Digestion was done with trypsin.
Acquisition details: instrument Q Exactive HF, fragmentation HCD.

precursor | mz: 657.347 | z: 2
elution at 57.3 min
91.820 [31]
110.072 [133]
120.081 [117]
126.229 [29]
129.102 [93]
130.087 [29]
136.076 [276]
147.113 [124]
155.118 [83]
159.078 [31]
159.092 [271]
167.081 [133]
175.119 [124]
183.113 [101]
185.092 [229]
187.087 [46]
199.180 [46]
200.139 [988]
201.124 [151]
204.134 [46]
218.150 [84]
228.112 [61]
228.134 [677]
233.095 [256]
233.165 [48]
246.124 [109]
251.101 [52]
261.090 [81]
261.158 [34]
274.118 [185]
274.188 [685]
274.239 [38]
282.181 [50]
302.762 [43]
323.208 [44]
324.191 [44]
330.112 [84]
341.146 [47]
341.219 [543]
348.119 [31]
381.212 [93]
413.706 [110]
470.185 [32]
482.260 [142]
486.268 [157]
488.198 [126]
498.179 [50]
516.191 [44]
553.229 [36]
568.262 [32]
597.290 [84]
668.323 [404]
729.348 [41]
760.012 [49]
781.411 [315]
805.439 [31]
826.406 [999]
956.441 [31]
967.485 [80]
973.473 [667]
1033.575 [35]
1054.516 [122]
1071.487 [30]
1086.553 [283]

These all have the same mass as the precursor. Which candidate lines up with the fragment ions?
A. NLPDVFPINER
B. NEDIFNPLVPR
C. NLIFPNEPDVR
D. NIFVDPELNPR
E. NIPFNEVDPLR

Candidate C, NLIFPNEPDVR. Match counts for b and y ions: 3 for A, 1 for B, 10 for C, 3 for D and 3 for E.

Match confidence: very strong, 99%
Marked peaks: y1 175.119, y2 274.188, y4 486.268, y6 729.348, y7 826.406, y7²⁺ 413.706, y8 973.473, y9 1086.553, b2 228.134, b3 341.219, y8-NH3 956.441, b3-H2O 323.208, b3-NH3 324.191, a2 200.139, internal IF-CO 233.165, internal IF 261.158, internal PNE 341.146, internal PNEPD 553.229, imm F 120.081
Apparently also in the isolation window: EMSWIADTYAK (2+, m/z 657.81): y1 147.113, y2 218.150, b2 261.090, y3 381.212, y4 482.260, y5 597.290, y6 668.323, y7 781.411, y8 967.485, y9 1054.516